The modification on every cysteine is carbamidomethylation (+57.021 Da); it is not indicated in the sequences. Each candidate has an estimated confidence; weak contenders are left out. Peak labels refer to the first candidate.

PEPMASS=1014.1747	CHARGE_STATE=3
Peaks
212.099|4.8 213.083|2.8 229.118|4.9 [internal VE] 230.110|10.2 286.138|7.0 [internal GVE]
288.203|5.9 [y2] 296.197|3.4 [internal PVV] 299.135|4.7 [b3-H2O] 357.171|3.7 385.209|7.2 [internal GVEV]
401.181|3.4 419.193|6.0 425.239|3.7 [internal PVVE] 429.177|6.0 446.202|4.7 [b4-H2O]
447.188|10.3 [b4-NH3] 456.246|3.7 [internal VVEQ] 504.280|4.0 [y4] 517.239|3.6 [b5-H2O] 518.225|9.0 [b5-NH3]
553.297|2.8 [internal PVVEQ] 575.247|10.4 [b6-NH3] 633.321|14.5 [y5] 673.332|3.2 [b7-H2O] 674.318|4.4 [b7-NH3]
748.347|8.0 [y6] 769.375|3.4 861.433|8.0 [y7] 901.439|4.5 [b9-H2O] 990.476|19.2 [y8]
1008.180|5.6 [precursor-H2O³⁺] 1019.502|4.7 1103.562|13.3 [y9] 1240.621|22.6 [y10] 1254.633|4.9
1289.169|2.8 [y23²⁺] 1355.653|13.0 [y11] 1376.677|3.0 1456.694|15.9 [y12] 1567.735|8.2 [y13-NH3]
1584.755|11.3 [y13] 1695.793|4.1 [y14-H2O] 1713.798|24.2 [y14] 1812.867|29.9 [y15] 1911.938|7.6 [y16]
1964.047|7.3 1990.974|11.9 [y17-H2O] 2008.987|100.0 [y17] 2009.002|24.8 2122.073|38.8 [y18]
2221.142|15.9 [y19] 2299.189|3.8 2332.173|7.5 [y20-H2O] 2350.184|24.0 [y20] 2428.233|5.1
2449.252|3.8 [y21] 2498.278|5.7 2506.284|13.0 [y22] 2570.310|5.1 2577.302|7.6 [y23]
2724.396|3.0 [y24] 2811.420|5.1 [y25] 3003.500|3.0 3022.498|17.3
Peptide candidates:
1) QTSFAGVEVLPVVEQTDHIEIDESELR (99%)
PTMs: none
Calculated mass: 3039.5037 Da
Precursor mass error: -0.5 ppm
Explained intensity: 81%
Bond coverage: 23 of 26
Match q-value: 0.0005
Protein: Peptide chain release factor 2 (prfB, A0ABY3Z5C9)
Residues: 224-250
Taxon: Streptomyces rimosus
Observed mass: 3039.502 Da

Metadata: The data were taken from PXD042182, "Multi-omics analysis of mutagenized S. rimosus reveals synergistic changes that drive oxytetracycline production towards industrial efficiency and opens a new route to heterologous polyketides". Taxon: Streptomyces rimosus subsp. rimosus. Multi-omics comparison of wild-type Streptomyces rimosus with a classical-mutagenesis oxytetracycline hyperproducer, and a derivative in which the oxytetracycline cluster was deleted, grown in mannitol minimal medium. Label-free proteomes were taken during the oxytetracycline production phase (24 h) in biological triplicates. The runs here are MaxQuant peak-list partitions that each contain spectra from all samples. The proteins were cleaved with trypsin. Instrument used: Q Exactive HF. Fragments with a clear isotope pattern were recalculated as singly charged ions.